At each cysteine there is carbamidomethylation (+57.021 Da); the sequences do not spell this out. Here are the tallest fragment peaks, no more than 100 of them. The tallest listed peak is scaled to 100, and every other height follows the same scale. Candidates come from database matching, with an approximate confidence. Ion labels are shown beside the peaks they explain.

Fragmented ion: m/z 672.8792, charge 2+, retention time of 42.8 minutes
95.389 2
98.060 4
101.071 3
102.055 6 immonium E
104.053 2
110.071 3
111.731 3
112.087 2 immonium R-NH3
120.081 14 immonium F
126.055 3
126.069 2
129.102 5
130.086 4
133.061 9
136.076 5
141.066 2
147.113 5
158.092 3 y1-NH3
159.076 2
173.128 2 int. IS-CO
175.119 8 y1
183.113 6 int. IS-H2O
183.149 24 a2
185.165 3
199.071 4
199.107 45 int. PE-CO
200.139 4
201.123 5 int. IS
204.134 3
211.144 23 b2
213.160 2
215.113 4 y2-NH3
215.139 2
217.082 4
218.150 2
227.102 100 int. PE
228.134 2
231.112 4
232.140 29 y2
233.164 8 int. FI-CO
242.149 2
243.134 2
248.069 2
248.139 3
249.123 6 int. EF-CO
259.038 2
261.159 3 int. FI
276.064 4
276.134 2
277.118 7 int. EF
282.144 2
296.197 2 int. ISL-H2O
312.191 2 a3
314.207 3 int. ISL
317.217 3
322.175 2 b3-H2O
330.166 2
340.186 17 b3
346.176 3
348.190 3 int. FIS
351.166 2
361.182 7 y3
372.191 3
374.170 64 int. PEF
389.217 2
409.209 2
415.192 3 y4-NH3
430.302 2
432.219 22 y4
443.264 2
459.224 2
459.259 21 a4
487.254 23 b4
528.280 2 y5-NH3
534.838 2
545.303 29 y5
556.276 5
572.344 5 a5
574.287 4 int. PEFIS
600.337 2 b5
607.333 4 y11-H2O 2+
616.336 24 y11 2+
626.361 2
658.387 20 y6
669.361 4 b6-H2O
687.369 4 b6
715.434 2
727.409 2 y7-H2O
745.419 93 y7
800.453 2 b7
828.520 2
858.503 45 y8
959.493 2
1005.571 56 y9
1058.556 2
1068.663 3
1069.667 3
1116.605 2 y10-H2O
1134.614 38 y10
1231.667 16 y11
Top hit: IPEFISLIAEGR
Certainty: 0.99
Could also be: none in contention
PTMs: none
Mass error: -0.8 ppm
Matched intensity: 85%
Bond coverage: 11 of 11
Measured neutral mass: 1343.744 Da
Order not shown by the fragments: none

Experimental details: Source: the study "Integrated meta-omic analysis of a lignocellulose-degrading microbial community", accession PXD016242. Recorded for this sample: organism: SEM1b microbial consortium (Ruminiclostridium thermocellum, Coprothermobacter proteolyticus, Methanothermobacter thermautotrophicus and others); material: cells from culture; medium: spruce cellulose medium; time: 18 h. The digest was prepared with trypsin. Instrument = Q Exactive; fragmentation = HCD.